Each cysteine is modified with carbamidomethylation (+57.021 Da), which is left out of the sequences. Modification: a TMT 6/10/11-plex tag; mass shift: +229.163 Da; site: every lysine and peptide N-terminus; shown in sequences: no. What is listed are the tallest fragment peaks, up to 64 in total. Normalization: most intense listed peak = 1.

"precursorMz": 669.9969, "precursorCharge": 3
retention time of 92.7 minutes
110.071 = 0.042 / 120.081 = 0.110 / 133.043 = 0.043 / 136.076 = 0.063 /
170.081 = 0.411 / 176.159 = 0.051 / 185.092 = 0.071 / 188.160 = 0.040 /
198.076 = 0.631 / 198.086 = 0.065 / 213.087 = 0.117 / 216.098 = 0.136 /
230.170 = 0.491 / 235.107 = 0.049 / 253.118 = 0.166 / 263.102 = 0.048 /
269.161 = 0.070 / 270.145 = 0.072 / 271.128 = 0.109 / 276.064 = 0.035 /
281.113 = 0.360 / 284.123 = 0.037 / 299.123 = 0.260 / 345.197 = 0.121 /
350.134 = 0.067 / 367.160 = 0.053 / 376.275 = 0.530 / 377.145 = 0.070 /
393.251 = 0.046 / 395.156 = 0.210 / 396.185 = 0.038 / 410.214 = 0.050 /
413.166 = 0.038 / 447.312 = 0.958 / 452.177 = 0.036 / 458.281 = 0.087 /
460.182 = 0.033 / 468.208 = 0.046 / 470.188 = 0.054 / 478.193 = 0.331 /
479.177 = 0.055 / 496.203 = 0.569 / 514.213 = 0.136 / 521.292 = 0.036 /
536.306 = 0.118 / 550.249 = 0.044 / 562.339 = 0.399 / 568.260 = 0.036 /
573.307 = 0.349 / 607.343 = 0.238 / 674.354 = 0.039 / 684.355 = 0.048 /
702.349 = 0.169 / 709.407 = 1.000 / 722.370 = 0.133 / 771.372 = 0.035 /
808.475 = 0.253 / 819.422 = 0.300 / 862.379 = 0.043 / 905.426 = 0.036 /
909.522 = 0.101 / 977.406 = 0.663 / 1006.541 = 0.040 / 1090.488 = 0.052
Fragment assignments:
  376.275 y1
  536.306 y2
  607.343 y3
  722.370 y4
  819.422 y5
  410.214 y5 2+
  345.197 b1
  458.281 b2
  573.307 b3
  702.349 b4
  862.379 b5
  977.406 b6
  1090.488 b7
  674.354 a4
  284.123 internal-PDA
  133.043 Imm-C(cam)
  230.170 cleaved tag
Ranking: {"DIDECDIVPDACK": "confident, 99%"}
Modifications: only the fixed ones
Calculated mass: 2006.9695 Da
Cleavages seen: 12 of 12
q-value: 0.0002
Protein match: EGF-containing fibulin-like extracellular matrix protein 1 (EFEMP1, Q12805)
Taxon: Homo sapiens
Observed mass: 2006.969 Da

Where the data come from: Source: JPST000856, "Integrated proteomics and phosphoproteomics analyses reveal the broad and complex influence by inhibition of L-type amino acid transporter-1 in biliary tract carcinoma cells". Sample from Homo sapiens. Sample details: strain: KKU-100; material: biliary tract cancer cells; extract: whole proteome. Proteins were cut into peptides with trypsin. Mass spectrometer used: Q Exactive.